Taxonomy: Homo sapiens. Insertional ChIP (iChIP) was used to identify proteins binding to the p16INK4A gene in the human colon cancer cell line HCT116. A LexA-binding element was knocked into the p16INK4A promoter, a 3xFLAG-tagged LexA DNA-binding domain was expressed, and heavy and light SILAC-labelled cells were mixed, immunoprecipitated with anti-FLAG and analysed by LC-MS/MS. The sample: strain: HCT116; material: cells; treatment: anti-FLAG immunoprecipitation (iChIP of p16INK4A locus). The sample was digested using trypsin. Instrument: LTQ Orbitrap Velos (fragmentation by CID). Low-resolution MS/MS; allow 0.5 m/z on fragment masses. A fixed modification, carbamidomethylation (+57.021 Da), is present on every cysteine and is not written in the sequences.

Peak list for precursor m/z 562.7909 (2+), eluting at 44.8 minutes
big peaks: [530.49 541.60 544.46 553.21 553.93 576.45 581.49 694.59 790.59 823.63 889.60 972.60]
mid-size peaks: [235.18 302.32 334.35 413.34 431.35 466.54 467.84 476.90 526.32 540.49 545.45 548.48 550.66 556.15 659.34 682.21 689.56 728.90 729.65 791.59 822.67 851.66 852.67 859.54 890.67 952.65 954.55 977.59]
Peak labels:
466.54 y4
581.49 y5 +D
694.59 y6 +L
823.63 y7 +E
952.65 y8 +E
476.90 y8++
302.32 b3 +GDE
431.35 b4 +E
544.46 b5 +L
659.34 b6 +D
859.54 b8 +SL
972.60 b9 +I
413.34 b4-H2O
526.32 b5-H2O
954.55 b9-H2O
553.93 prec-H2O++
545.45 b5 13C
Peptide call: GDEELDSLIK[Label:13C(6)] (0.99)
Modified residues: a heavy SILAC label on K10; Formula: C41[13C]6H79N11O20; Precursor error: -2.8 ppm; Neutral mass: 1123.567 Da; Order taken from the database: G1-D2, S7-L8